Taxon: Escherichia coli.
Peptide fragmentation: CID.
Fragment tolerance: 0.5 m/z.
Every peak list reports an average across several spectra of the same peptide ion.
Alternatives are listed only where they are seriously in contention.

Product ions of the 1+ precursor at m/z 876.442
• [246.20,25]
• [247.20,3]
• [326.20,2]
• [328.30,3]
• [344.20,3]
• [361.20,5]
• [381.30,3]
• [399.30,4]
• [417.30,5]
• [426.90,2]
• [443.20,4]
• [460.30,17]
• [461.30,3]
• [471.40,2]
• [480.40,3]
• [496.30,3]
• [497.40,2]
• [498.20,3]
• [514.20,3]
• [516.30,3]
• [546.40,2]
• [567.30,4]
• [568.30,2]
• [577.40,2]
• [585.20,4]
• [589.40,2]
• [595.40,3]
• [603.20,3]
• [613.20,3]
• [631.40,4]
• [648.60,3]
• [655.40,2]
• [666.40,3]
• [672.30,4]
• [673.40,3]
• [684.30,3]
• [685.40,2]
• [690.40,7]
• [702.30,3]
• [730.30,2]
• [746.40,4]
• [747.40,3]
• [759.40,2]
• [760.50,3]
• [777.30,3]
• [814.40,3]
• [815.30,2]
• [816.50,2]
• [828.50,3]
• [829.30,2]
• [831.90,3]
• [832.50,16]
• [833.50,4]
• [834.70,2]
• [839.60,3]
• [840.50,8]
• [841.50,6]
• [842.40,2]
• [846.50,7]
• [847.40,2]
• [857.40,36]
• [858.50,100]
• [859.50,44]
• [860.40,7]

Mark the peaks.
246.20 → y2
460.30 → y4
858.50 → prec-H2O
461.30 → y4 isotope

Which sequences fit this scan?
VSTEVDAR
Estimated probability: 99%

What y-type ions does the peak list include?
y2 and y4.